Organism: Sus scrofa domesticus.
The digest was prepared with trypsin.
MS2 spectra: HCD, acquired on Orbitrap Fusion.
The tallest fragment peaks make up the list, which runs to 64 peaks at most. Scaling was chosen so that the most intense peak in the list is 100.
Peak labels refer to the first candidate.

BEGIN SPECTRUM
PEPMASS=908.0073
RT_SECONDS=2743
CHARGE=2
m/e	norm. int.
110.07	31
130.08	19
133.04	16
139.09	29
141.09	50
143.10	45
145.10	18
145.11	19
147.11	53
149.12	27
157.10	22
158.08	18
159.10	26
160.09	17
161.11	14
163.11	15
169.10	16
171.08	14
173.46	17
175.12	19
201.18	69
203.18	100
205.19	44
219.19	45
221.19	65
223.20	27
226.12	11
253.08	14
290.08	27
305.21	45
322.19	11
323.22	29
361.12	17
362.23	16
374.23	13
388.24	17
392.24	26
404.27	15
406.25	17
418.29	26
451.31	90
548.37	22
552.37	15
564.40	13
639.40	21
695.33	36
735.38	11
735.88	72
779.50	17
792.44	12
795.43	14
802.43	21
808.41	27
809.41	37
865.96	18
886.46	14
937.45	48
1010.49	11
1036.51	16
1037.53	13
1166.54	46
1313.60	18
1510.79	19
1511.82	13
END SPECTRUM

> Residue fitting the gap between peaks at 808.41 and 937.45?
The separation is 129.04, consistent with glutamate (E) at residue mass 129.04.

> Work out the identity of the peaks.
451.31 (y1 +K[iTRAQ8plex]), 564.40 (y2 +L), 406.25 (b1 +[iTRAQ8plex]-T), 695.33 (b3 +C[Carbamidomethyl]E), 808.41 (b4 +I), 937.45 (b5 +E), 1036.51 (b6 +V), 133.04 (imm C(cam)), 305.21 (whole tag)

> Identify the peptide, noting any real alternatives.
1) [iTRAQ8plex]-TC[Carbamidomethyl]EIEVSQLK[iTRAQ8plex] (confident, 99%)

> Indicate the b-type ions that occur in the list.
b1, b3, b4, b5 and b6.

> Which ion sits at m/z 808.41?
The signal at m/z 808.41 corresponds to b4, namely the first 4 residues (TCEI), charge 1+.

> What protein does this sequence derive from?
Titin (A0A480SN35), residues 22292 to 22301 (shared; other genes: 18).